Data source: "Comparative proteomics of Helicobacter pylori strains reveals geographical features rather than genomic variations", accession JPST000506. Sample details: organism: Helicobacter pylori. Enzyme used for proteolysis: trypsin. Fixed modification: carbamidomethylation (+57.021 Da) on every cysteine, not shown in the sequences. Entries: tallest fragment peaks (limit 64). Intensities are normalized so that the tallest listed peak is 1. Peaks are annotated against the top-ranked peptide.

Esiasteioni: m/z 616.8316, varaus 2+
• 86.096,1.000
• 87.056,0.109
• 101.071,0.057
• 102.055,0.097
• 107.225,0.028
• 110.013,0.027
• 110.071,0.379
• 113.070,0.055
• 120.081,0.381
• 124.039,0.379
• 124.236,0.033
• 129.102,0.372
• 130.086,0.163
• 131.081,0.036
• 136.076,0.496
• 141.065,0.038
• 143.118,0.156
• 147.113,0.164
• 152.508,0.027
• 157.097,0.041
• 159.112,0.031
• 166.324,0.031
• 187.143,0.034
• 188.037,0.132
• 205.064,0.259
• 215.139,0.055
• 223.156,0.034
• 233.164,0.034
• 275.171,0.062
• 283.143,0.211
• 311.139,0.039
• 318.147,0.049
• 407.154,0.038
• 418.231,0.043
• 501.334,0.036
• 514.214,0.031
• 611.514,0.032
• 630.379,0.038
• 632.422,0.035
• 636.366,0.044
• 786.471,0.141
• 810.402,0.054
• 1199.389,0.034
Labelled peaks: y1 = 147.113, y3 = 275.171, y5 = 501.334, y6 = 630.379, y8 = 786.471, b2 = 205.064, b3 = 318.147, y1-H2O = 129.102, y1-NH3 = 130.086, b2-CH4SO = 141.065, imm L/I = 86.096, imm E = 102.055
Matches:
1) GM(ox)LEGVELLGAK [very strong, 99%]
PTMs: oxidation on M2
Elemental formula: C53H93N13O18S
Theoretical neutral mass: 1231.6482 Da
Matched intensity: 44%
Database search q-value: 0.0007
Protein match: Carbamoyl phosphate synthase large chain (carB, O25577)
Measured neutral mass: 1231.649 Da